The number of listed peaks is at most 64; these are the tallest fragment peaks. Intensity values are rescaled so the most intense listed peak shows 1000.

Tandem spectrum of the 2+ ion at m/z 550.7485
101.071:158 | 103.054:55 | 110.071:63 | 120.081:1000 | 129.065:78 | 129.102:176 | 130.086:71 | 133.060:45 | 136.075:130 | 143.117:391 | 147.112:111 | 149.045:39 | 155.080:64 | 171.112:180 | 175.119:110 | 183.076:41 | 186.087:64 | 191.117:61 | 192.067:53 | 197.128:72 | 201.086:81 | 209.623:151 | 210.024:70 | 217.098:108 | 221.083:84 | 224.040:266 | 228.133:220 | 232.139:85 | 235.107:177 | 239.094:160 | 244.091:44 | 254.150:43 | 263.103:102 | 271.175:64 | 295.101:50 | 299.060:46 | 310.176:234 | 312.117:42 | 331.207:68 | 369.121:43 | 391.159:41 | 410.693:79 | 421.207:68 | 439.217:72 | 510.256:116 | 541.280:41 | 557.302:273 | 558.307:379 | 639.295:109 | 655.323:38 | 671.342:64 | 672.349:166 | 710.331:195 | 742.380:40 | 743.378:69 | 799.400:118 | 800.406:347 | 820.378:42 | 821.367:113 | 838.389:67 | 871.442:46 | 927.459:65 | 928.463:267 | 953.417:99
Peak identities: y1 +K 147.112, y2 +Y 310.176, y3 +E 439.217, y4 +A 510.256, y5 +E 639.295, y6 +A 710.331, y7 +Q 838.389, y8 +D 953.417, b2 +FD 263.103, b3 +Q 391.159, y1-H2O 129.102, y1-NH3 130.086, y3-H2O 421.207, y7-H2O 820.378, y7-NH3 821.367, y7-H2O(2+) 410.693, a2 235.107, immonium Q 101.071, immonium F 120.081, immonium Y 136.075
Rank 1: FDQAEAEYK - 99%
Chemical formula: C49H69N11O18 | Monoisotopic mass: 1099.4822 Da | Precursor error: +0.2 ppm | Intensity explained: 39% | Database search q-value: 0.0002 | Measured neutral mass: 1099.482 Da | Residues whose order the peaks leave open: none
Probably co-isolated: GLGAGANPEVGR (2+), giving b2 171.112, y1 175.119, b3 228.133, y2 232.139, y3 331.207, y5 557.302, y6 671.342, y7 742.380, y8 799.400, y10 927.459

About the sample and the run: Cleaved with trypsin. Measured on Q Exactive HF.